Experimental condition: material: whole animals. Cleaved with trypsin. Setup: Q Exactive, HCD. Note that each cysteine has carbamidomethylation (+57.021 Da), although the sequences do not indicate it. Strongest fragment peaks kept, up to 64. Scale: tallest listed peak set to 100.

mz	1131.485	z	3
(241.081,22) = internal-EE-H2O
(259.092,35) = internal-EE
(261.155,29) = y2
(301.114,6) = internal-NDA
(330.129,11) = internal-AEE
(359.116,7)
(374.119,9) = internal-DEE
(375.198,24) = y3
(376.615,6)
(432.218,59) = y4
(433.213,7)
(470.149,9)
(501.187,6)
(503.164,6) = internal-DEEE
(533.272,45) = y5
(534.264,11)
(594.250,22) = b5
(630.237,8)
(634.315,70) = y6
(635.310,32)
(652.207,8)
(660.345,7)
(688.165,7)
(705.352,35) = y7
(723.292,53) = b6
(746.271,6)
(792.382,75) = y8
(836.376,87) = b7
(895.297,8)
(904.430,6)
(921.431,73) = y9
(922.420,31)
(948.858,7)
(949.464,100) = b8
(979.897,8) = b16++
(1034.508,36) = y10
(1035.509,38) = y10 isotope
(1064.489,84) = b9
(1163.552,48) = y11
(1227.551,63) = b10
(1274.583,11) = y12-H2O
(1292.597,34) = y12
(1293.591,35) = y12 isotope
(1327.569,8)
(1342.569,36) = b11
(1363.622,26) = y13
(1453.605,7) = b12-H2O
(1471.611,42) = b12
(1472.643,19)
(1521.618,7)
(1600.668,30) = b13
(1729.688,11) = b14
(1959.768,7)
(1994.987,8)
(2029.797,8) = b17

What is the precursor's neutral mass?
Computed: 3391.433 Da. Method: (m/z − 1.00728) × 3.

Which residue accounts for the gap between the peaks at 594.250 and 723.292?
Spacing 129.042 -> glutamate (E), residue mass 129.043.

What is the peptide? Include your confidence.
#1 [Acetyl]-AEVDHELLDYDEEENDAAEELESATTGNNK (prob. 99%)

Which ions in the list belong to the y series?
y2, y3, y4, y5, y6, y7, y8, y9, y10, y11, y12 and y13.